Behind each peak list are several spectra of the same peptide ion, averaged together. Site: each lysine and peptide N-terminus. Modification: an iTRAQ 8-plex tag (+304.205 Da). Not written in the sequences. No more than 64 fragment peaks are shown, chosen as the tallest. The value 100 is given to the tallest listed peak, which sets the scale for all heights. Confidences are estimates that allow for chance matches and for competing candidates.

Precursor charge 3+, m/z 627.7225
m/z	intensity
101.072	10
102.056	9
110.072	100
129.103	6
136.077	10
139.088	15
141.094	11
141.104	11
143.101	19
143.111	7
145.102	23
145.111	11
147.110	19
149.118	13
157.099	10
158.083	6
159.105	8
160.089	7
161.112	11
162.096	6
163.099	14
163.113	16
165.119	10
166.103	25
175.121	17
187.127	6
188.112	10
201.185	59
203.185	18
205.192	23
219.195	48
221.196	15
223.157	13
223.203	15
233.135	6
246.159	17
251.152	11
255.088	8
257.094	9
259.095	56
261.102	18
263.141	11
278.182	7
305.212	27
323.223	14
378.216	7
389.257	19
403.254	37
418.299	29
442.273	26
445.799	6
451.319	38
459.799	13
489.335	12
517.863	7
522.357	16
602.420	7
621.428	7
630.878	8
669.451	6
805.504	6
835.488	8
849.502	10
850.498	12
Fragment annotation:
ion	m/z
H immonium	110.072
b2++	278.182
whole tag	305.212
b4++	403.254
b1	442.273
y1	451.319
b5++	459.799
y2	522.357
y3	621.428
b8++	630.878
b4	805.504
y5	850.498
Hits: {"HIIHLINDVAK": "near certain, 99%"}
PTMs: only the fixed ones | Calculated mass: 1880.1457 Da | Explained intensity: 28% | Bond coverage: 8 of 10 | Organism: Escherichia coli

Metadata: The sample is from Escherichia coli. Method used for fragmentation: HCD.